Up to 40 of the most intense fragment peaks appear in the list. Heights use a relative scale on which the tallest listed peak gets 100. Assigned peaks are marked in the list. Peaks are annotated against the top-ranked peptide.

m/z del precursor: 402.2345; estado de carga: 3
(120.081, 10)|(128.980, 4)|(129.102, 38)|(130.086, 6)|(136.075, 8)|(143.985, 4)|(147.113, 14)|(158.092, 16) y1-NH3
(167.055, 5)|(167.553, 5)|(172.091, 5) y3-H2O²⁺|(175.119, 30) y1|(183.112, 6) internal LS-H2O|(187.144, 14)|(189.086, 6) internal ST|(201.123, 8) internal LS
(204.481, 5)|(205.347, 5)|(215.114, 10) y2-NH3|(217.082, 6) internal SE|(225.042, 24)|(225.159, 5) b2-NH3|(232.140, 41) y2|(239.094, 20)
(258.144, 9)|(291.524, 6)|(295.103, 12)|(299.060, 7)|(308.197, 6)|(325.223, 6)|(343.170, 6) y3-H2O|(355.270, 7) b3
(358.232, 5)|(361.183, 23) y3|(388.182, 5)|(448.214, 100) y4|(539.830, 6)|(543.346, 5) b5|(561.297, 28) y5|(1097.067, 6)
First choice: LKLSTTLSEGR [secure, 98%]
Chemical formula: C51H93N15O18; Calculated monoisotopic mass: 1203.6823 Da; Precursor mass error: -0.5 ppm; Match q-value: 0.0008; Precursor neutral mass: 1203.682 Da; Stretches of unproven order: L1-L3, S4-T5

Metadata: Peptides were produced with trypsin as the protease. Measured on Orbitrap Fusion.